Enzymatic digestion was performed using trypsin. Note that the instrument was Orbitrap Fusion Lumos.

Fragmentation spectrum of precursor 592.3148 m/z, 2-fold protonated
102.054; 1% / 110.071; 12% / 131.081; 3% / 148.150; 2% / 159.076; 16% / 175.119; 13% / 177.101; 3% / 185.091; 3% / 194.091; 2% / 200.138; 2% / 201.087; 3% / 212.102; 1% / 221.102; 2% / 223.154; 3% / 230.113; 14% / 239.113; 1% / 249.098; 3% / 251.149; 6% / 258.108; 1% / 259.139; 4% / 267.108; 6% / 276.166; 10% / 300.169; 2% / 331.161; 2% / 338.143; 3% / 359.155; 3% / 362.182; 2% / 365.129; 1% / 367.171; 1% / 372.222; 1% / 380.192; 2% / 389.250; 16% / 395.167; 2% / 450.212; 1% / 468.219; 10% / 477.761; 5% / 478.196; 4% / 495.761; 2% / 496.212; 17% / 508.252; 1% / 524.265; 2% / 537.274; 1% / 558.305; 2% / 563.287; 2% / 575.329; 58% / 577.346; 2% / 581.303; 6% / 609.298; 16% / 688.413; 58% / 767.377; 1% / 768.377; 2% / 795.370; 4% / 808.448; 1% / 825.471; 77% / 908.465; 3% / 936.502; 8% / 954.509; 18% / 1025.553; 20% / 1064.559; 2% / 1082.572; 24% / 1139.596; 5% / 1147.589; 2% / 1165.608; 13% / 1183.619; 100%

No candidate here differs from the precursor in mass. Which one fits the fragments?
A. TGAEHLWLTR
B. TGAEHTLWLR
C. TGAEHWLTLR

A: TGAEHLWLTR. Number of matched b and y ions: 17 for A, 11 for B and 13 for C.

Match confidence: secure
Ions assigned: y1 (175.119), y2 (276.166), y3 (389.250), y4 (575.329), y5 (688.413), y6 (825.471), y7 (954.509), y7++ (477.761), y8 (1025.553), y9 (1082.572), b2 (159.076), b3 (230.113), b4 (359.155), b5 (496.212), b6 (609.298), b7 (795.370), b8 (908.465), y2-NH3 (259.139), y3-NH3 (372.222), y4-NH3 (558.305), y6-NH3 (808.448), y7-H2O (936.502), y9-H2O (1064.559), b3-H2O (212.102), a2 (131.081), a4 (331.161), a5 (468.219), a6 (581.303), a7 (767.377), parent (1183.619), AE internal (201.087), HL-CO internal (223.154), EH-CO internal (239.113), EH-H2O internal (249.098), HL internal (251.149), GAE internal (258.108), EH internal (267.108), LW internal (300.169), AEH internal (338.143), EHL-H2O internal (362.182), EHL internal (380.192), GAEH internal (395.167), imm E (102.054), imm H (110.071)